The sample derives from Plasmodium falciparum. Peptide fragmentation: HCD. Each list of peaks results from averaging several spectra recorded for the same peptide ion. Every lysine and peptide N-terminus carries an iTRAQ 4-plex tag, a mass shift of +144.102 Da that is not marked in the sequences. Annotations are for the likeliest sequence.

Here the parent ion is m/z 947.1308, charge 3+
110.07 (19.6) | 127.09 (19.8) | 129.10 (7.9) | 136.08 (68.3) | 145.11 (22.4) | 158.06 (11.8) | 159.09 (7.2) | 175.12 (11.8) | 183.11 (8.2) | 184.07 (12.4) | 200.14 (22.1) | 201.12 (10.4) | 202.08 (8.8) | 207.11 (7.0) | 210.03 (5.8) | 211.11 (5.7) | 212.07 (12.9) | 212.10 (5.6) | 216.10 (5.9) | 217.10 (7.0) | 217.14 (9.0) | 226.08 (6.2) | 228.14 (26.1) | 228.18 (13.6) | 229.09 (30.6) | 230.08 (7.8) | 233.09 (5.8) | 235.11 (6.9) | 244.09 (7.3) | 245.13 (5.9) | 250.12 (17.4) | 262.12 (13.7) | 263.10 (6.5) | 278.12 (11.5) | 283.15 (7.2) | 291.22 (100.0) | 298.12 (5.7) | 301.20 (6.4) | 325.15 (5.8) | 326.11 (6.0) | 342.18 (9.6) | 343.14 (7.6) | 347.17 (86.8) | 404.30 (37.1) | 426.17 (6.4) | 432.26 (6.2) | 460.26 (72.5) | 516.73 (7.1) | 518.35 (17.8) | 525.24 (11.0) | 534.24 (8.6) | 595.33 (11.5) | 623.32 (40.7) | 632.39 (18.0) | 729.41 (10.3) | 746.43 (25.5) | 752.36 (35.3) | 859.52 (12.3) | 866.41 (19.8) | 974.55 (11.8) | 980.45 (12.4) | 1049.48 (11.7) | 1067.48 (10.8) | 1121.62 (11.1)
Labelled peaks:
- 291.22: y1 +K
- 404.30: y2 +L
- 518.35: y3 +N
- 632.39: y4 +N
- 746.43: y5 +N
- 859.52: y6 +I
- 974.55: y7 +D
- 1121.62: y8 +F
- 347.17: b2 +SD
- 460.26: b3 +I
- 623.32: b4 +Y
- 752.36: b5 +E
- 866.41: b6 +N
- 980.45: b7 +N
- 1067.48: b8 +S
- 729.41: y5-NH3
- 1049.48: b8-H2O
- 432.26: a3
- 595.33: a4
- 184.07: internal-NS-H2O
- 200.14: internal-NI-CO
- 202.08: internal-NS
- 207.11: internal-SF-CO
- 216.10: internal-EN-CO
- 217.10: internal-SF-H2O
- 226.08: internal-EN-H2O
- 228.14: internal-NI
- 229.09: internal-NN
- 235.11: internal-SF
- 244.09: internal-EN
- 250.12: internal-NY-CO
- 262.12: internal-FN
- 263.10: internal-FD
- 278.12: internal-NY
- 342.18: internal-NIN
- 343.14: internal-NNN
- 426.17: internal-YFD
- 136.08: immonium Y
- 145.11: whole tag
Candidate: SDIYENNSFNINYFDINNNLK (prob. 99%)
Mods: only the fixed ones; Molecular formula: C121[13C]6H187N31[15N]2O41; Matched intensity: 79%; Bonds covered: 15 of 20